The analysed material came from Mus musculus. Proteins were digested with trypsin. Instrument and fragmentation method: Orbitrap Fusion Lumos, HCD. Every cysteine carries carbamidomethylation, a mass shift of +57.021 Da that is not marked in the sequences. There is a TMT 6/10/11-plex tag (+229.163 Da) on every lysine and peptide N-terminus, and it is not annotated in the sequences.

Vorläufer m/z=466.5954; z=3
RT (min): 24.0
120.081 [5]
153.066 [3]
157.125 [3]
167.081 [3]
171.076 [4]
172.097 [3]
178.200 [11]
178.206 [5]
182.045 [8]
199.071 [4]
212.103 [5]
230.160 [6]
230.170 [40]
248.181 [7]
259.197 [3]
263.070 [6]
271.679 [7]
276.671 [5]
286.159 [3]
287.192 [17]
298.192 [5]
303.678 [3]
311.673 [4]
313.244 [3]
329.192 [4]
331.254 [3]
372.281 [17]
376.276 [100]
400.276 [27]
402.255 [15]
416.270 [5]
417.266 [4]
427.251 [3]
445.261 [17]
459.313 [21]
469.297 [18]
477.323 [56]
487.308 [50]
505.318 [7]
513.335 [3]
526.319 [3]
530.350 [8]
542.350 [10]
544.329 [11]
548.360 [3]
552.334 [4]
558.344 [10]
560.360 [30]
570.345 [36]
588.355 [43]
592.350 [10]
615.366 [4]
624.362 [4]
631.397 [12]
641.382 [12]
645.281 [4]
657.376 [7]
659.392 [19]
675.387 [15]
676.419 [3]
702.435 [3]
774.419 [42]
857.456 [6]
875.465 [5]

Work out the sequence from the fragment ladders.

Neutral precursor mass: 1396.764 Da, from m/z 466.5954 at charge 3+.

y ions in order from the C-terminus, measured from water plus a proton (19.018):
y1 376.276: +357.258 = K(+229.16)
y2 477.323: +101.047 = T
y3 624.362: +147.039 = M(+15.99)
The whole peptide (MH+) lies 773.41 above the last y ion, matching an open gap

Stepping through the b ions from the N-terminus, beginning from a proton (1.007):
b1 287.192: +286.185 = G with the terminal +229.16
b2 400.276: +113.084 = L/I
b3 487.308: +87.032 = S
b4 588.355: +101.047 = T
b5 659.392: +71.037 = A
b6 774.419: +115.027 = D
From the last b ion to the whole peptide (MH+ - H2O): 605.34 = an open gap

Matched to GLSTADM[+15.9949]TK, 1396.764 Da calc. The ladders do not distinguish L from I.

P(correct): 0.99
Fragment ions: 376.276 y1, 477.323 y2, 624.362 y3, 287.192 b1, 400.276 b2, 487.308 b3, 588.355 b4, 659.392 b5, 774.419 b6, 230.160 y2-H2O²⁺, 303.678 y3-H2O²⁺, 675.387 y4-CH4SO, 469.297 b3-H2O, 570.345 b4-H2O, 641.382 b5-H2O, 857.456 b7-CH4SO, 259.197 a1, 372.281 a2, 459.313 a3, 560.360 a4, 631.397 a5, 445.261 prec-CH4SO³⁺, 263.070 internal-DM[+15.9949], 230.170 intact tag